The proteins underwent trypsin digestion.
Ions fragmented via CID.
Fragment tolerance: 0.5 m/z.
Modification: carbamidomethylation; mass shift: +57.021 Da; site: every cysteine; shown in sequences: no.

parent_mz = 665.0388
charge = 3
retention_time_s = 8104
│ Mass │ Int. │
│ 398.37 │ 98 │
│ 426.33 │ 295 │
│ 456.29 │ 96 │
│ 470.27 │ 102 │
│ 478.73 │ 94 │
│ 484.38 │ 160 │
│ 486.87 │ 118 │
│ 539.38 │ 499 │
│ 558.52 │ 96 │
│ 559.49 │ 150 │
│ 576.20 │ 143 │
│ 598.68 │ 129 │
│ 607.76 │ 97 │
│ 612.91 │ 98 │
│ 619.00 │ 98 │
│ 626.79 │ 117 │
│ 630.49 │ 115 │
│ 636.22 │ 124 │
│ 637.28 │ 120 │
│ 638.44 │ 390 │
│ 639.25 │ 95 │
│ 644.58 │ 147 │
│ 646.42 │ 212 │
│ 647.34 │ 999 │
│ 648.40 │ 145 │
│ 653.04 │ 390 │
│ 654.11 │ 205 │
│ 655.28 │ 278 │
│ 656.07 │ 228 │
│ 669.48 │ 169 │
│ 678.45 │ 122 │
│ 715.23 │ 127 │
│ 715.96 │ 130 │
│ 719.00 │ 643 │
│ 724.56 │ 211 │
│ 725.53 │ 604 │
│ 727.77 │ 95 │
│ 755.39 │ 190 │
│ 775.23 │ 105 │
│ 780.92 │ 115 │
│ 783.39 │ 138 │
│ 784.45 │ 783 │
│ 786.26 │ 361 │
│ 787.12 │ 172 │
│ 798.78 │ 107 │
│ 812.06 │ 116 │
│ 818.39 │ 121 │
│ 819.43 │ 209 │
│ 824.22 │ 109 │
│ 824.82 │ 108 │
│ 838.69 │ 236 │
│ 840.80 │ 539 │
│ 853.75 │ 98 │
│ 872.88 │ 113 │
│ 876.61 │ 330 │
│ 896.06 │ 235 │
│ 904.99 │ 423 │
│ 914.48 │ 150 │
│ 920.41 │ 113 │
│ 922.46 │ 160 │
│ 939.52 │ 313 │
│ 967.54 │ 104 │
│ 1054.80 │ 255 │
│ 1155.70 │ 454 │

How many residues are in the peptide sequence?
Peptide length = 19 residues.

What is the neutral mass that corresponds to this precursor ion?
The neutral mass is 1992.095 Da, from (m/z − 1.00728) × 3.

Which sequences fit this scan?
AIADINNQVSELSVLIASK(+8.01) - 99%

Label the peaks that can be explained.
ion	m/z
y4	426.33
a5	456.29
b9^2	470.27
b5 or y9^2	484.38
y5	539.38
y6	638.44
y6 13C	639.25
b13^2	678.45
b14-H2O^2	719.00
y7	725.53
y14^2	755.39
b15^2	784.45
y15^2	812.06
y8	838.69
b16^2	840.80
b17^2	876.61
y17^2	904.99
b9	939.52
b11	1155.70

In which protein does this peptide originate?
ATP synthase subunit b (atpF, A6QIV1), residues 130 to 148.

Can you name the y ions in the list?
y4, y5, y6, y7, y8, y14, y15 and y17.

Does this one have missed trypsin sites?
It has none.

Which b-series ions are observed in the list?
b9, b11, b13, b15, b16 and b17.